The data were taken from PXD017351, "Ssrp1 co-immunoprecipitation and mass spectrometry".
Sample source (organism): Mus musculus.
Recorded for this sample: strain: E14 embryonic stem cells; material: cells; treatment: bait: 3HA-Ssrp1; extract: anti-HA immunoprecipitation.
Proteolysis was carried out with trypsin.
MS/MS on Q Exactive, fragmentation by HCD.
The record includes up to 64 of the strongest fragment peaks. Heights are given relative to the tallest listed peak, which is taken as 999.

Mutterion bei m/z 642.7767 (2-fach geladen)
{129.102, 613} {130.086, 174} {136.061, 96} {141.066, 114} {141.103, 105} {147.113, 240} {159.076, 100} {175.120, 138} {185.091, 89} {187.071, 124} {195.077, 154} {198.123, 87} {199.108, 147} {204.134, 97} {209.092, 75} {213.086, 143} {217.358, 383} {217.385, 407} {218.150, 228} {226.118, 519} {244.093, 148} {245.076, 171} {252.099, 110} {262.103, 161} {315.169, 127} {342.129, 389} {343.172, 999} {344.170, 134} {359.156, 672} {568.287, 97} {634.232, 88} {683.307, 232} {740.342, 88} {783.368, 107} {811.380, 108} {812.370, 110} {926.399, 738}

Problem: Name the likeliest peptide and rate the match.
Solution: RADPQDGADPQD
Posterior probability: 0.99

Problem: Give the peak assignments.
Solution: 343.172 = b3; 926.399 = b9; 359.156 = y3; 226.118 = PQ internal; 342.129 = y3-NH3; 683.307 = b6; 245.076 = y2-NH3; 262.103 = y2; 244.093 = y2-H2O; 213.086 = DP internal; 187.071 = AD internal; 811.380 = b8; 159.076 = AD-CO internal; 568.287 = b5; 185.091 = DP-CO internal; 740.342 = b7; 198.123 = PQ-CO internal

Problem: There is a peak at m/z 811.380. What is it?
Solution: Ion b8 is the peak at m/z 811.380: the first 8 residues (RADPQDGA), charge 1+.

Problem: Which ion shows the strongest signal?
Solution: The m/z 343.172 peak is b3, meaning the first 3 residues (RAD), charge 1+.

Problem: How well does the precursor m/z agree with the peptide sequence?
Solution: Using the theoretical m/z of 642.7762, one obtains an error of +0.8 ppm.

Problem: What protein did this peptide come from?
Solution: Germ cell nuclear acidic protein (Gcna, A0A1D9BZF0), residues 416 to 427.